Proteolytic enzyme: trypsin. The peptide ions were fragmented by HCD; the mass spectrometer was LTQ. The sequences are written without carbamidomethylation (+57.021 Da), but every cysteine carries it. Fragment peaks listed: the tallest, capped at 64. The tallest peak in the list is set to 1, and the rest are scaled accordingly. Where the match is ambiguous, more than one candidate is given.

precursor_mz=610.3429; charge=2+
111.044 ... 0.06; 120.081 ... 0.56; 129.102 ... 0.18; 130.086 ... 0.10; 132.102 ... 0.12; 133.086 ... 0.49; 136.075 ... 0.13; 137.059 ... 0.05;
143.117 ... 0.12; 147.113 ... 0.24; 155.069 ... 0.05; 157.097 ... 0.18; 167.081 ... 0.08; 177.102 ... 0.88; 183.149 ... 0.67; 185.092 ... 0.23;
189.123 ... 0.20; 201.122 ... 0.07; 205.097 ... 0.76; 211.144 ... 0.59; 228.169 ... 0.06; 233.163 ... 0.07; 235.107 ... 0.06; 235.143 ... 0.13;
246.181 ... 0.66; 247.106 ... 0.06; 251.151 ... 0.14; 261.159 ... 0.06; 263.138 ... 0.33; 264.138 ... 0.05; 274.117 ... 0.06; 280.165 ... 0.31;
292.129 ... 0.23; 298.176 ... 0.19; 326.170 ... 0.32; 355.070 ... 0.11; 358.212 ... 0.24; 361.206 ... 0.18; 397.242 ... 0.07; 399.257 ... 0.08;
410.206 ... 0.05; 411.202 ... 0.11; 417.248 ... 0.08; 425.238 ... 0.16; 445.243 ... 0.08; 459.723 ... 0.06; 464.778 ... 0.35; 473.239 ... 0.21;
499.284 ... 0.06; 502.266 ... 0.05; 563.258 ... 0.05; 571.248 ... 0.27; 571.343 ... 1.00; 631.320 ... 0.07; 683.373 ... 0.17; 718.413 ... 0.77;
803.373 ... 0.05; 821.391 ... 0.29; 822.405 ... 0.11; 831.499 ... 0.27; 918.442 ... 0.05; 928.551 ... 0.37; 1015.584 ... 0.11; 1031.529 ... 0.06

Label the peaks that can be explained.
* 147.113 = y1 +K
* 246.181 = y2 +V
* 361.206 = y3 +D
* 571.343 = y5 +PI
* 718.413 = y6 +F
* 831.499 = y7 +L
* 928.551 = y8 +P
* 464.778 = y8(2+)
* 1015.584 = y9 +S
* 205.097 = b2 +GF
* 292.129 = b3 +S
* 502.266 = b5 +PL
* 129.102 = y1-H2O
* 130.086 = y1-NH3
* 228.169 = y2-H2O
* 499.284 = y9-H2O(2+)
* 274.117 = b3-H2O
* 631.320 = b6-H2O
* 177.102 = a2
* 157.097 = int(SP-CO)
* 167.081 = int(SP-H2O)
* 183.149 = int(PL-CO)
* 185.092 = int(SP)
* 211.144 = int(PL)
* 233.163 = int(LF-CO)
* 235.107 = int(FS)
* 261.159 = int(LF)
* 280.165 = int(SPL-H2O)
* 298.176 = int(SPL)
* 326.170 = int(PID)
* 358.212 = int(PLF)
* 425.238 = int(PIDV)
* 445.243 = int(FSPL)
* 473.239 = int(FPID)
* 683.373 = int(PLFPID)
* 120.081 = immonium F

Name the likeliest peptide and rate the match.
1) GFSPLFPIDVK (confidence 99%)

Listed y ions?
y1, y2, y3, y5, y6, y7, y8 and y9.

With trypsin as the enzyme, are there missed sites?
There are none.

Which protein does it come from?
Probable peroxygenase 7 (PXG7, B3H7A9), residues 84 to 94; the same sequence is also encoded elsewhere (other genes: 2).